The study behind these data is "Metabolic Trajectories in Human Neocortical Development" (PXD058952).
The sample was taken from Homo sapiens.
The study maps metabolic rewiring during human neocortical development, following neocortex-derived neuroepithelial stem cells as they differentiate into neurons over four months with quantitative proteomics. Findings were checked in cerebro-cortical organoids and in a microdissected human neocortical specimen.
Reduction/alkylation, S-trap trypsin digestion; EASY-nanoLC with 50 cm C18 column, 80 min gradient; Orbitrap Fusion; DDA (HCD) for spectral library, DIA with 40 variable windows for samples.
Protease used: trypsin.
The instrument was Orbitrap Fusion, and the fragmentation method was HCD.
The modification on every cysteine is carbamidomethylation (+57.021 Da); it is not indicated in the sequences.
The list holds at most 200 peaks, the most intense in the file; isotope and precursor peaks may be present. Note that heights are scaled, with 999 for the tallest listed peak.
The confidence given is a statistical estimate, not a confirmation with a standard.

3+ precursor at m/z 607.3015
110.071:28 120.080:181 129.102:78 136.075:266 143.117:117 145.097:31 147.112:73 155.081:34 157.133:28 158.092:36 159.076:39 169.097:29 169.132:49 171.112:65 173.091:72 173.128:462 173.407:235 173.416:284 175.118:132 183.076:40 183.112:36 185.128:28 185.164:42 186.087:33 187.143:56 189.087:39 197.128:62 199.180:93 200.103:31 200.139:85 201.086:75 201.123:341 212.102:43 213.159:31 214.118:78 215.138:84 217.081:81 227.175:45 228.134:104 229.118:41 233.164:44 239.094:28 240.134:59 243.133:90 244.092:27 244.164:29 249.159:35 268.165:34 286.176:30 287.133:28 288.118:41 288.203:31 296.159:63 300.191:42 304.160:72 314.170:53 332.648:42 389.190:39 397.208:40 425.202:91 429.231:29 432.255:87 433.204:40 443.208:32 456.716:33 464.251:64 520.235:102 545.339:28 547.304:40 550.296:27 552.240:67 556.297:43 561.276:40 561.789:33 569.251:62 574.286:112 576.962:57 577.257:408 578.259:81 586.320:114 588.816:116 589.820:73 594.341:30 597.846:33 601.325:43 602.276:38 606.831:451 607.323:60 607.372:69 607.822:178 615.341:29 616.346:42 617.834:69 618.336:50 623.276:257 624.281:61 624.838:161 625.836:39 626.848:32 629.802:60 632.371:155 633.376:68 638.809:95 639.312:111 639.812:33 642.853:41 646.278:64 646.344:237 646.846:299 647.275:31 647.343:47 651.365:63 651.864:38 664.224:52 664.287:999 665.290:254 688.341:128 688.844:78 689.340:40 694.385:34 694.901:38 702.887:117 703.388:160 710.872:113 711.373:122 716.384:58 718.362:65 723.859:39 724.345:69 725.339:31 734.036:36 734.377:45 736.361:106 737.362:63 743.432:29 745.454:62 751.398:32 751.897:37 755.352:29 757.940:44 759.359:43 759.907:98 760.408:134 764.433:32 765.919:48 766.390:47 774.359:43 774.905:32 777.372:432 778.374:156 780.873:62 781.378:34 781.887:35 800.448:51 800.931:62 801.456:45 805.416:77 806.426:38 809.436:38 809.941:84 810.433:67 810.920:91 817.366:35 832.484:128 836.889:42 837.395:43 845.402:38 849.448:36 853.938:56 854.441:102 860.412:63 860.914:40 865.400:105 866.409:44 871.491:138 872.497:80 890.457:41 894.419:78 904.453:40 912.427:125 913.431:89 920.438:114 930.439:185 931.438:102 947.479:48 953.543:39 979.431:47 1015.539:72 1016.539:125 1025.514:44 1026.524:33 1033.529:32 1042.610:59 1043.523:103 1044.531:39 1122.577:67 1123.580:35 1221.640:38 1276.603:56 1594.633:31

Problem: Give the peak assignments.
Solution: 664.287 = y6 | 777.372 = y7 | 577.257 = y5 | 665.290 = y6 M+1 | 930.439 = b9 | 778.374 = y7 M+1 | 175.118 = y1 | 912.427 = b9-H2O | 1043.523 = b10 | 931.438 = b9 M+1 | 520.235 = y4 | 425.202 = b4-H2O | 913.431 = b9-H2O M+1 | 578.259 = y5 M+1 | 201.086 = b2 | 304.160 = y2 | 173.091 = a2 | 646.278 = y6-H2O | 296.159 = b3-H2O | 314.170 = b3 | 947.479 = y9 | 1025.514 = b10-H2O | 556.297 = b5 | 759.359 = y7-H2O | 332.648 = y6^2 | 890.457 = y8 | 433.204 = y3 | 183.076 = b2-H2O | 389.190 = y7^2 | 1044.531 = b10 M+1 | 158.092 = y1-NH3 | 1026.524 = b10-H2O M+1 | 443.208 = b4 | 647.275 = y6-H2O M+1 | 286.176 = a3 | 287.133 = y2-NH3

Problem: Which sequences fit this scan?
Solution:
  EALELTDTGLLSGSEER (0.99)

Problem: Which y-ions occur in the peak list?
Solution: y1, y2, y3, y4, y5, y6, y7, y8 and y9.

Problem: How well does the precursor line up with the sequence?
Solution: m/z (calc) = 607.3022; error = -1.1 ppm.

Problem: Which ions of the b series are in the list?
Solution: b2, b3, b4, b5, b9 and b10.